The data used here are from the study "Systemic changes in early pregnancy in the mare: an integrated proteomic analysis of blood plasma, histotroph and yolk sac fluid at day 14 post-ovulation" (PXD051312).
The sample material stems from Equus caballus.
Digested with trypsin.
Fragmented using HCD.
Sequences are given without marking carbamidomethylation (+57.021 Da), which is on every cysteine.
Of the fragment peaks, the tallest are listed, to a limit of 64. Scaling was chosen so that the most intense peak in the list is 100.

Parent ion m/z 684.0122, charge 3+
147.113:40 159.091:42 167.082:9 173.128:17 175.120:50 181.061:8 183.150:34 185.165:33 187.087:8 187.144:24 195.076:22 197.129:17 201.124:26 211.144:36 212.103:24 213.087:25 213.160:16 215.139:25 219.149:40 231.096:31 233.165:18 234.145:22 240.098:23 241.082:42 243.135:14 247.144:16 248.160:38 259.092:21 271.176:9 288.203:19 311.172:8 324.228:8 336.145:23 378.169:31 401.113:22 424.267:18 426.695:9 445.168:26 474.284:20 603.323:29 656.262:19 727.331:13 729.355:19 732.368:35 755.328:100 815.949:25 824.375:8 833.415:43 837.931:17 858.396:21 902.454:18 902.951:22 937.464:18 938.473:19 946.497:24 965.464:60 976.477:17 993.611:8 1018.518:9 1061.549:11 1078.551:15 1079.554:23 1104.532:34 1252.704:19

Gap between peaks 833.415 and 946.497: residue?
The residue mass of leucine or isoleucine (L/I) is 113.084, which matches the gap of 113.082.

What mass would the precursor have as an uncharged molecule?
Multiplying (m/z − 1.00728) by 3 gives a neutral mass of 2049.015 Da.

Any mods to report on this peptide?
No modification to report.

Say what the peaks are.
175.120 y1 +R, 288.203 y2 +L, 474.284 y3 +W, 603.323 y4 +E, 732.368 y5 +E, 833.415 y6 +T, 946.497 y7 +L, 837.931 y13^2, 902.454 y14^2 +E, 247.144 b2 +VF, 1104.532 b9, 938.473 b15^2, 271.176 y2-NH3, 219.149 a2, 159.091 W immonium, 902.951 y14^2+i

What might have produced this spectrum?
VFEIRNTEDLTEEWLR
Reliability: near certain
Could also be: n/a

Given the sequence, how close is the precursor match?
The calculated m/z comes out at 684.0128, for an error of -0.9 ppm.